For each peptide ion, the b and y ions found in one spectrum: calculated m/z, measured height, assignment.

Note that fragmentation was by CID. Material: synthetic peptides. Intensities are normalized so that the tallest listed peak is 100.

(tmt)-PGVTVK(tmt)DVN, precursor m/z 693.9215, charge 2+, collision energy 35
<peaks>
384.244 : 4% (b2);
483.313 : 7% (b3);
520.847 : 8% (b6 2+);
578.361 : 100% (b7 2+);
584.361 : 4% (b4);
627.895 : 16% (b8 2+);
683.429 : 1% (b5);
704.414 : 3% (y4);
803.482 : 3% (y5);
904.530 : 9% (y6);
1003.599 : 2% (y7);
1060.620 : 2% (y8)
</peaks>

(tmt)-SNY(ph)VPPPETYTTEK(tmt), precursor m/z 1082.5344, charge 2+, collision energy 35
<peaks>
317.202 : 1% (b1);
376.276 : 4% (y1);
431.245 : 3% (b2);
505.318 : 1% (y2);
606.366 : 2% (y3);
647.840 : 2% (y9 2+);
674.275 : 14% (b3);
696.366 : 2% (y10 2+);
707.414 : 3% (y4);
745.901 : 21% (y11 2+);
773.343 : 53% (b4);
870.396 : 7% (b5);
967.449 : 2% (b6);
971.525 : 5% (y6);
1064.502 : 22% (b7);
1193.544 : 3% (b8);
1197.620 : 7% (y8);
1294.592 : 12% (b9);
1391.726 : 100% (y10);
1490.794 : 4% (y11);
1788.793 : 1% (b13);
1847.867 : 1% (y13)
</peaks>

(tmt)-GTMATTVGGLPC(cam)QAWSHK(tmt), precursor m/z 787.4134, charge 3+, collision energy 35
<peaks>
257.171 : 3% (y2 2+);
287.192 : 2% (b1);
300.687 : 1% (y3 2+);
376.276 : 31% (y1);
388.239 : 5% (b2);
393.727 : 5% (y4 2+);
429.245 : 5% (y5 2+);
493.274 : 3% (y6 2+);
513.335 : 29% (y2);
519.280 : 5% (b3);
573.290 : 4% (y7 2+);
590.317 : 6% (b4);
600.367 : 40% (y3);
621.816 : 100% (y8 2+);
678.358 : 8% (y9 2+);
691.365 : 11% (b5);
706.869 : 8% (y10 2+);
735.380 : 18% (y11 2+);
792.412 : 10% (b6);
835.438 : 2% (y13 2+);
857.483 : 21% (y5);
885.962 : 6% (y14 2+);
891.481 : 21% (b7);
921.480 : 6% (y15 2+);
948.502 : 11% (b8);
985.542 : 11% (y6);
987.000 : 11% (y16 2+);
992.982 : 8% (b17 2+);
1005.524 : 47% (b9);
1037.524 : 2% (y17 2+);
1118.608 : 98% (b10);
1145.572 : 6% (y7);
1215.661 : 2% (b11);
1242.625 : 56% (y8);
1355.709 : 2% (y9);
1375.691 : 2% (b12);
1469.752 : 3% (y11);
1503.750 : 1% (b13);
1574.787 : 5% (b14);
1760.866 : 2% (b15);
1847.898 : 1% (b16)
</peaks>

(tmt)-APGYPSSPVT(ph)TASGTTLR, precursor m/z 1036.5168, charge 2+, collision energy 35
<peaks>
301.207 : 1% (b1);
618.345 : 5% (b4);
705.389 : 1% (y7);
727.848 : 1% (y14 2+);
802.430 : 2% (b6);
806.437 : 6% (y8);
837.890 : 7% (y16 2+);
886.417 : 3% (y17 2+);
889.462 : 3% (b7);
987.451 : 100% (y9);
1085.583 : 3% (b9);
1086.519 : 1% (y10);
1183.572 : 2% (y11);
1357.636 : 2% (y13);
1454.689 : 3% (y14);
1674.773 : 2% (y16);
1771.826 : 2% (y17)
</peaks>

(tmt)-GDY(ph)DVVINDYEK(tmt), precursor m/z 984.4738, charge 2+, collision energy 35
<peaks>
376.276 : 30% (y1);
402.219 : 20% (b2);
505.318 : 9% (y2);
505.771 : 4% (y6 2+);
645.248 : 5% (b3);
662.353 : 4% (y9 2+);
668.382 : 100% (y3);
760.275 : 87% (b4);
783.409 : 14% (y4);
841.382 : 2% (y11 2+);
859.344 : 33% (b5);
897.452 : 46% (y5);
958.412 : 55% (b6);
1010.536 : 41% (y6);
1071.496 : 31% (b7);
1109.604 : 27% (y7);
1185.539 : 11% (b8);
1208.672 : 44% (y8);
1300.566 : 59% (b9);
1323.699 : 4% (y9);
1463.629 : 6% (b10);
1566.729 : 10% (y10);
1592.672 : 13% (b11);
1681.756 : 2% (y11)
</peaks>

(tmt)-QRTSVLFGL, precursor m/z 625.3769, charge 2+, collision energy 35
<peaks>
189.123 : 2% (y2);
336.192 : 6% (y3);
351.708 : 5% (b4 2+);
358.229 : 2% (b1);
401.243 : 12% (b5 2+);
449.276 : 4% (y4);
457.785 : 55% (b6 2+);
514.330 : 3% (b2);
531.319 : 100% (b7 2+);
559.830 : 72% (b8 2+);
702.410 : 2% (b4);
801.478 : 12% (b5);
892.525 : 4% (y8);
914.562 : 30% (b6);
1061.630 : 6% (b7);
1118.652 : 2% (b8)
</peaks>

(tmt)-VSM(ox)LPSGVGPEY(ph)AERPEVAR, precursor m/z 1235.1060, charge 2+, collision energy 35
<peaks>
345.224 : 5% (y3);
416.271 : 13% (b2);
474.267 : 7% (y4);
563.306 : 30% (b3);
571.320 : 49% (y5);
676.390 : 49% (b4);
698.816 : 3% (y11 2+);
727.421 : 62% (y6);
773.443 : 5% (b5);
805.372 : 5% (y14 2+);
848.888 : 11% (y15 2+);
856.464 : 8% (y7);
860.475 : 17% (b6);
897.415 : 14% (y16 2+);
917.496 : 20% (b7);
927.501 : 13% (y8);
949.950 : 7% (b15 2+);
953.957 : 12% (y17 2+);
998.476 : 11% (b16 2+);
1016.565 : 56% (b8);
1027.474 : 10% (y18 2+);
1062.997 : 9% (b17 2+);
1070.990 : 59% (y19 2+);
1073.586 : 24% (b9);
1112.532 : 15% (b18 2+);
1148.050 : 25% (b19 2+);
1170.639 : 100% (b10);
1299.573 : 35% (y10);
1396.626 : 14% (y11);
1453.647 : 63% (y12);
1542.711 : 7% (b12);
1552.716 : 10% (y13);
1609.737 : 22% (y14);
1613.748 : 2% (b13);
1696.769 : 27% (y15);
1742.791 : 39% (b14);
1793.822 : 85% (y16);
1898.892 : 20% (b15);
1906.906 : 15% (y17);
1995.945 : 1% (b16)
</peaks>